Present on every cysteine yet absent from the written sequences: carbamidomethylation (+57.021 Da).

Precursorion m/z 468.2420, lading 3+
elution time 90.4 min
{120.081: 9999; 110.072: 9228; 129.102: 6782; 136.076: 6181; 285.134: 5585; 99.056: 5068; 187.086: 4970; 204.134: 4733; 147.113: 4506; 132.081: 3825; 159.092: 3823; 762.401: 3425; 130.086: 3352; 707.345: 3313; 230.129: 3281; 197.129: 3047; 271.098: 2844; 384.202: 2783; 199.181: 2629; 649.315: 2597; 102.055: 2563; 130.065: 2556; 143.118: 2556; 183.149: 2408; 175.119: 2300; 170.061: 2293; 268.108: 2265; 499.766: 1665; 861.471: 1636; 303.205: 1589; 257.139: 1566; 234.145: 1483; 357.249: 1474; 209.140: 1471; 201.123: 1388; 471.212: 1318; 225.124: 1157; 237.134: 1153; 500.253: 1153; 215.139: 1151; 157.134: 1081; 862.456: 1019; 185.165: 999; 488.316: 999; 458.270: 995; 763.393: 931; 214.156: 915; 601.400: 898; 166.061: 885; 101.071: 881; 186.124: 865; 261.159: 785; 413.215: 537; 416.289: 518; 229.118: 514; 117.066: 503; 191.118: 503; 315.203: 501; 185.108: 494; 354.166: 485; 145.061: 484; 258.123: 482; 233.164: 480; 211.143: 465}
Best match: AWFHVLGTEQSK [0.98]
Mods: none
Calculated monoisotopic mass: 1401.7041 Da
Precursor error: +0.1 ppm
Bond coverage: 7 of 11
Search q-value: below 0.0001
Precursor neutral mass: 1401.704 Da
Peak annotations: immonium Q = 101.071; immonium E = 102.055; immonium H = 110.072; immonium F = 120.081; y1-H2O = 129.102; y1-NH3 = 130.086; y1 = 147.113; immonium W = 159.092; a2 = 230.129; y2 = 234.145; b2 = 258.123; internal-FHV = 384.202; internal-WFH = 471.212; y9++ = 499.766; y6 = 649.315; y7 = 762.401; y8 = 861.471

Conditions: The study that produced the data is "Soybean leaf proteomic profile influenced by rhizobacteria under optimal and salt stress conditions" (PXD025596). Source organism: Glycine max. Sample details: material: leaf; setting: growth chamber, vermiculite; time: 28 days after planting. The digesting enzyme was trypsin. The data come from Q Exactive HF.